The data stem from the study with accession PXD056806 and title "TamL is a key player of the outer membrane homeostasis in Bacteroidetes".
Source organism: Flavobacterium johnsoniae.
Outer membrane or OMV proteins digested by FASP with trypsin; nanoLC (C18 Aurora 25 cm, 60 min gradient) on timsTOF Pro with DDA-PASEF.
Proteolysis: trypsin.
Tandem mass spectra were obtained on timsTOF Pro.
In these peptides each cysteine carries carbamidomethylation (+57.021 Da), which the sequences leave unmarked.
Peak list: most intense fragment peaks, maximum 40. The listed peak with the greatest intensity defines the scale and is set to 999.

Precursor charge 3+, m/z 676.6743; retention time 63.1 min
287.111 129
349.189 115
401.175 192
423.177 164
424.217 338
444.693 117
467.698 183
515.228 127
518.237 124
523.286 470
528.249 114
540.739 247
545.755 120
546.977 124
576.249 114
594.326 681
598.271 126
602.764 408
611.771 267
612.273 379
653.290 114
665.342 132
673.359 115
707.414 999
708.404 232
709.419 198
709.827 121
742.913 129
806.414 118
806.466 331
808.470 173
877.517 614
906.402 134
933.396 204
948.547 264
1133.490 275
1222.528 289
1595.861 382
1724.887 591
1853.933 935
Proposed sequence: SSEENTREFAAVLAVNYK - 99%
Mods: none
Calculated monoisotopic mass: 2026.9960 Da
Precursor error: +2.5 ppm
Explained intensity: 72%
Bond coverage: 11 of 17
Assigned peaks: 424.217 = y3; 523.286 = y4; 540.739 = b9++; 576.249 = b10++; 594.326 = y5; 602.764 = b11-H2O++; 611.771 = b11++; 612.273 = b11++ isotope; 707.414 = y6; 806.466 = y7; 877.517 = y8; 933.396 = b8; 948.547 = y9; 1133.490 = b10-H2O; 1222.528 = b11; 1595.861 = y14; 1724.887 = y15; 1853.933 = y16